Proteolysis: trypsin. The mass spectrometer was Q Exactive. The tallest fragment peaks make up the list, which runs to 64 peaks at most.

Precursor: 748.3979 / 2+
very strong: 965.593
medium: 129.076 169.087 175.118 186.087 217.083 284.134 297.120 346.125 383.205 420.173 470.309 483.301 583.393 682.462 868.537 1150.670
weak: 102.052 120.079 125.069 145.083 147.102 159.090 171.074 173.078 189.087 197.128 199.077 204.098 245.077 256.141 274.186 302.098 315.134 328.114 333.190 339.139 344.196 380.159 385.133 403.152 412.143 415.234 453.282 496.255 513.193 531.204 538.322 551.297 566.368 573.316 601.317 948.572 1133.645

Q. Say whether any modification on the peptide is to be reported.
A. No modifications to list.

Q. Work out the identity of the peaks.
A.
175.118,y1
274.186,y2
470.309,y4
583.393,y5
682.462,y6
868.537,y7
965.593,y8
483.301,y8^2+
1150.670,y10
217.083,b2
346.125,b3
531.204,b5
453.282,y4-NH3
566.368,y5-NH3
948.572,y8-NH3
1133.645,y10-NH3
328.114,b3-H2O
385.133,b4-H2O
513.193,b5-H2O
189.087,a2
186.087,int GQ
197.128,int PV
245.077,int DE
302.098,int DEG
383.205,int PWV
159.090,immonium W

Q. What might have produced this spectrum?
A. {"TDEGQPWVLPVVR": "very high, 99%"}

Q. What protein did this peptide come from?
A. Aspartate aminotransferase, cytoplasmic (GOT1, P00504), residues 42 to 54.

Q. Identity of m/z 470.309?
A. m/z 470.309 represents y4, namely the last 4 residues (PVVR), charge 1+.